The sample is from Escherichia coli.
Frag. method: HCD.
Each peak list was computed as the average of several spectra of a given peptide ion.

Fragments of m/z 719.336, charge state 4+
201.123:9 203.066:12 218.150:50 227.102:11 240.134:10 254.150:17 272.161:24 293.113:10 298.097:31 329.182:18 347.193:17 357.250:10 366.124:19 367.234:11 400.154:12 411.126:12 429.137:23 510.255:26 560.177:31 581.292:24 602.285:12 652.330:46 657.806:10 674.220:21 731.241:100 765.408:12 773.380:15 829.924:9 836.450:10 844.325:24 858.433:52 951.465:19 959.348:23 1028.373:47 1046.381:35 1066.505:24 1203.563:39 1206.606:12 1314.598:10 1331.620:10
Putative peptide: HC[Carbamidomethyl]MMNGLDSIGLTLQHDDAIAAYEAK
Match probability: 99%
PTMs: carbamidomethylation on C2; Molecular formula: C121H192N34O41S3; Bonds covered: 21 of 25; Taxon: Escherichia coli
Interpreted peaks:
218.150  y2
347.193  y3
510.255  y4
581.292  y5
652.330  y6
765.408  y7
836.450  y8
1066.505  y10
1203.563  y11
602.285  y11 2+
1331.620  y12
773.380  y14 2+
829.924  y15 2+
858.433  y16 2+
298.097  b2
429.137  b3
560.177  b4
674.220  b5
731.241  b6
366.124  b6 2+
844.325  b7
959.348  b8
1046.381  b9
201.123  y2-NH3
329.182  y3-H2O
1314.598  y12-NH3
657.806  y12-NH3 2+
411.126  b3-H2O
1028.373  b9-H2O
203.066  internal DS
254.150  internal GLT-H2O
272.161  internal GLT
293.113  internal YE